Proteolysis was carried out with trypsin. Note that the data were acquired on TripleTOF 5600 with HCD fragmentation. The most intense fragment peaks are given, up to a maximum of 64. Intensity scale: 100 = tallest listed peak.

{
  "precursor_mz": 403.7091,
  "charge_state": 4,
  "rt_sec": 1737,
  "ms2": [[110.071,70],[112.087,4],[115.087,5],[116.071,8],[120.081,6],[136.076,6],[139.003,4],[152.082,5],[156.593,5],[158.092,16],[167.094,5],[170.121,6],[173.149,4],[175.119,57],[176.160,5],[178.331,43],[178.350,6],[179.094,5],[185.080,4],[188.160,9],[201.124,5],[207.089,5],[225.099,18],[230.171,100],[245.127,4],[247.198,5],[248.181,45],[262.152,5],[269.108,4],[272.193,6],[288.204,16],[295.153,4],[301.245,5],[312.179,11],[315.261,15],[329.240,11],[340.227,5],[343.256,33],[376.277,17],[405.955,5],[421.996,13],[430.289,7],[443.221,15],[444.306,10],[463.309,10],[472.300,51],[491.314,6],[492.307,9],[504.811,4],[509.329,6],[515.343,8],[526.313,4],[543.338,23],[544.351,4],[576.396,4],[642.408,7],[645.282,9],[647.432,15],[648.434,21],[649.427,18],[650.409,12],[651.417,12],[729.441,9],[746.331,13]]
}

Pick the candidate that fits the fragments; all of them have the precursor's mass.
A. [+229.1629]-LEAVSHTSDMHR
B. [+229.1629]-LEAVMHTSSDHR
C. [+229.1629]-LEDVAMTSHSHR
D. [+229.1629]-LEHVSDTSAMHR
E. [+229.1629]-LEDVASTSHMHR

A - [+229.1629]-LEAVSHTSDMHR. Series b and y, matched ions: 11 for A, 7 for B, 5 for C, 6 for D and 6 for E.

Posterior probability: 99%
Fragment matches: Imm-H 110.07; Imm-R-NH3 112.09; y2++ 156.59; y1-NH3+ 158.09; y1+ 175.12; internal SH-H2O 207.09; internal SH 225.10; tag ion 230.17; internal MH 269.11; y2-NH3+ 295.15; y2+ 312.18; a1+ 315.26; b1+ 343.26; y3+ 443.22; a2+ 444.31; b2+ 472.30; a3+ 515.34; b3+ 543.34; b4+ 642.41; y5+ 645.28; b5+ 729.44; y6+ 746.33